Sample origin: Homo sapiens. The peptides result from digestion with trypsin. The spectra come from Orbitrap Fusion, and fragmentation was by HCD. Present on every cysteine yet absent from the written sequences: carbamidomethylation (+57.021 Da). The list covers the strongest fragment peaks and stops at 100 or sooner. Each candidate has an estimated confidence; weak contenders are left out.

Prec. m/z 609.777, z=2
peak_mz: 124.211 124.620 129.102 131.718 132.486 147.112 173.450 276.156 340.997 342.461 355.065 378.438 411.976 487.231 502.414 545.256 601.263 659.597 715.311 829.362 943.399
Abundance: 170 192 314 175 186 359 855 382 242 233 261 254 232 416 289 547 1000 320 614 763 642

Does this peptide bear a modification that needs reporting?
Modifications to report: none.

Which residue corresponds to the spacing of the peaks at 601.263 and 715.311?
The distance between the peaks is 114.048, which fits the residue mass of asparagine (N), 114.043.

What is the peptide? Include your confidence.
SRENNNNNEK - 99%

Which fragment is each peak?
[(129.102, "y1-H2O"), (147.112, "y1"), (276.156, "y2"), (487.231, "b4"), (601.263, "b5"), (715.311, "b6"), (829.362, "b7"), (943.399, "b8")]

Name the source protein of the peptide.
Coilin (COIL, P38432), residues 135 to 144.

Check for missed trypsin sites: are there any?
Missed after R2; count 1.

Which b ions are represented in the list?
b4, b5, b6, b7 and b8.